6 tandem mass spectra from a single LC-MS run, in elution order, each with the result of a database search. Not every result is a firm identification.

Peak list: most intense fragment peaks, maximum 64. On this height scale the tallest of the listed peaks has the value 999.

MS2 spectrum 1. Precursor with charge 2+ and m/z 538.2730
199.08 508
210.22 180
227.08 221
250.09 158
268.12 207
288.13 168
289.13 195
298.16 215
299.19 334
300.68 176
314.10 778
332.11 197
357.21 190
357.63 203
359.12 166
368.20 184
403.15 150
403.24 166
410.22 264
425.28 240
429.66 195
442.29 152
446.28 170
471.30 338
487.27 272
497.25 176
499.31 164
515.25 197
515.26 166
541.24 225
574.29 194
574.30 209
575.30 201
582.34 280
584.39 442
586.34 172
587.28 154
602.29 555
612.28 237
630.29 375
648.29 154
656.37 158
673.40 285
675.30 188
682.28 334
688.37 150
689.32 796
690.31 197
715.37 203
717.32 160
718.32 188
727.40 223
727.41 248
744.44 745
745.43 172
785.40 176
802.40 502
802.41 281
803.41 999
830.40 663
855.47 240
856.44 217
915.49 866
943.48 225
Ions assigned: 673.40 = y6 | 403.15 = b4 | 830.40 = b8 | 656.37 = y6-NH3 | 943.48 = y9-NH3 | 802.40 = a8
Interpretation: DETGAKVERA, probability 0.60
Precursor neutral mass: 1074.531 Da

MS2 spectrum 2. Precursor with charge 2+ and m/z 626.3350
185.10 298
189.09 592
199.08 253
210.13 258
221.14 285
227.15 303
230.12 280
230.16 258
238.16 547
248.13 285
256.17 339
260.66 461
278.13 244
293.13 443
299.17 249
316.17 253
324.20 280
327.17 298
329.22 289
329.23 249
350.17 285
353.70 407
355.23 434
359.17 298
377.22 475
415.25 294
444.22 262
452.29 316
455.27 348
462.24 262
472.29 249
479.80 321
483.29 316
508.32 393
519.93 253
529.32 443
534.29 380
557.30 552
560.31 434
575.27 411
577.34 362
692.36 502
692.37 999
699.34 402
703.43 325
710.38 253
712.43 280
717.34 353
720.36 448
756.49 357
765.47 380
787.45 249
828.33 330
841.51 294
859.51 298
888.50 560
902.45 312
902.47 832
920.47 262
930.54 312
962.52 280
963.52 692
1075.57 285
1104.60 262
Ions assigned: 444.22 = b4 | 557.30 = b5 | 720.36 = b6 | 920.47 = b8 | 1104.60 = b10 | 962.52 = y9-H2O | 560.31 = y10-NH3²⁺ | 902.47 = b8-H2O | 692.37 = a6
Interpretation: DRATLYVTAIE, probability 0.90
Mods: none | Share of listed intensity explained: 19% | Precursor neutral mass: 1250.655 Da

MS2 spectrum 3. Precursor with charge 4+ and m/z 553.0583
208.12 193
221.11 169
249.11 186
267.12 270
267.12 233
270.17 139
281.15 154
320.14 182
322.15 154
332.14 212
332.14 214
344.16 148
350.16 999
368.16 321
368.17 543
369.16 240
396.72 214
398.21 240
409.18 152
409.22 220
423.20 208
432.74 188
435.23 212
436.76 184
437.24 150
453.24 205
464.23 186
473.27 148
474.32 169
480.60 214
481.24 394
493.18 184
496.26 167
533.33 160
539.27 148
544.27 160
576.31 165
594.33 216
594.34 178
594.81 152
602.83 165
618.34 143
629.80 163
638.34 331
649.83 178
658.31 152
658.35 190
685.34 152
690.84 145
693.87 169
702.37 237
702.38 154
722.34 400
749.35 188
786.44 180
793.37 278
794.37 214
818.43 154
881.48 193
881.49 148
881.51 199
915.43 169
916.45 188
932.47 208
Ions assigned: 793.37 = y7 | 638.34 = y11²⁺ | 702.38 = y12²⁺ | 368.16 = b3 | 481.24 = b4 | 594.33 = b5 | 932.47 = y8-NH3 | 693.87 = y12-NH3²⁺ | 576.31 = b5-H2O | 453.24 = a4
Interpretation: [Acetyl]-SHTILLVQPTKRPEGRTYA, probability 0.90
Mods: acetylation on the N-terminus | Share of listed intensity explained: 18% | Precursor neutral mass: 2208.204 Da

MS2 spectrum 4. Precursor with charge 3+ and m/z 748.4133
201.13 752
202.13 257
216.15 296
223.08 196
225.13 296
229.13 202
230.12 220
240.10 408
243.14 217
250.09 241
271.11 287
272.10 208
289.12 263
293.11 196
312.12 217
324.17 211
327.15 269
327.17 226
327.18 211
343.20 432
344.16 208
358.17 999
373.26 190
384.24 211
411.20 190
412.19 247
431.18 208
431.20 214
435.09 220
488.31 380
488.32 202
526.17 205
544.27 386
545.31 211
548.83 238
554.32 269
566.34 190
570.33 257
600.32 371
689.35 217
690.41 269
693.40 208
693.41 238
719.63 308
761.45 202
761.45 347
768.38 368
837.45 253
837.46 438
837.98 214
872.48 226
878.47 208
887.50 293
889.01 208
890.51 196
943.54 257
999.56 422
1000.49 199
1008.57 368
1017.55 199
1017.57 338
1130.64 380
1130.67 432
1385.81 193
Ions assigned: 488.32 = y4 | 690.41 = y6 | 761.45 = y7 | 1017.57 = y9 | 1130.64 = y10 | 1385.81 = y13 | 693.41 = y13²⁺ | 837.46 = y16²⁺ | 943.54 = y18²⁺ | 358.17 = b3 | 1000.49 = b10 | 243.14 = y2-H2O | 872.48 = y8-NH3 | 999.56 = y9-H2O | 878.47 = y17-NH3²⁺
Interpretation: DIELVSNSAALIQQATTVKNK, probability 0.90
Mods: none | Share of listed intensity explained: 27% | Precursor neutral mass: 2242.218 Da

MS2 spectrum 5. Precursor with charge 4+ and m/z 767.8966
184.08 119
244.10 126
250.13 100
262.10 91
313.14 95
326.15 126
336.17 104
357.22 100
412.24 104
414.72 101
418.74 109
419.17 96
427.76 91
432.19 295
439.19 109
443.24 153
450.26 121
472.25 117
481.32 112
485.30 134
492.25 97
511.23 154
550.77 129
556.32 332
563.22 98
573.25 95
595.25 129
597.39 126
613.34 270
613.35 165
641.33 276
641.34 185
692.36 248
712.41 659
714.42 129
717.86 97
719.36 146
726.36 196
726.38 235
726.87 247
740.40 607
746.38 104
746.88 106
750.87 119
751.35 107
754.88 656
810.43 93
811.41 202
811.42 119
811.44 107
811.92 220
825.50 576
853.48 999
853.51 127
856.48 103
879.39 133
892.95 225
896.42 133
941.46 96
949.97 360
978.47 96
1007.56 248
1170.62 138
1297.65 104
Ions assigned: 556.32 = y5 | 1297.65 = y12 | 726.38 = y14²⁺ | 754.88 = y15²⁺ | 811.42 = y16²⁺ | 892.95 = y17²⁺ | 949.97 = y18²⁺ | 641.34 = b6 | 740.40 = b7 | 853.48 = b8 | 1007.56 = b10 | 1170.62 = b11 | 717.86 = y14-NH3²⁺ | 941.46 = y18-NH3²⁺ | 511.23 = b5-NH3 | 613.34 = a6 | 712.41 = a7 | 825.50 = a8 | 432.19 = int(PGYN) | 811.92 = y16²⁺ M+1
Interpretation: DQARGLVLPGYNYLGPGNGLDRGEPVNRA, probability 0.90
Mods: none | Share of listed intensity explained: 54% | Precursor neutral mass: 3067.557 Da

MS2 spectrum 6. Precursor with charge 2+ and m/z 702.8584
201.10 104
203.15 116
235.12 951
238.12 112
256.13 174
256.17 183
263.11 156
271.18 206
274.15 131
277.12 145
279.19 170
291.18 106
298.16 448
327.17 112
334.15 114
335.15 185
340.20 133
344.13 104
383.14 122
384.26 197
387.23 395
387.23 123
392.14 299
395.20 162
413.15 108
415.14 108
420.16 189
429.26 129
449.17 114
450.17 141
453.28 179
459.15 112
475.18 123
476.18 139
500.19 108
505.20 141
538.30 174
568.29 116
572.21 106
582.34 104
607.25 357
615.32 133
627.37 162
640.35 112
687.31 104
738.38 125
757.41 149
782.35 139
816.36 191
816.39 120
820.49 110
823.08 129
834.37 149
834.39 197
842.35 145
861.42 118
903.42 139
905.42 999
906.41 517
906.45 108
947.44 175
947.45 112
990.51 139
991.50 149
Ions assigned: 387.23 = y4 | 392.14 = b3 | 449.17 = b4 | 834.39 = b7 | 905.42 = b8 | 816.36 = b7-H2O
Interpretation: DFEGWKAAIPSAL, probability 0.90
Mods: none | Share of listed intensity explained: 19% | Precursor neutral mass: 1403.702 Da

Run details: Recorded for this sample: organism: adeno-associated virus (recombinant vector); strain: AAV serotype 5; material: purified recombinant AAV vector preparation. Cleavage enzyme: Asp-N. Instrument | timsTOF fleX MALDI-2.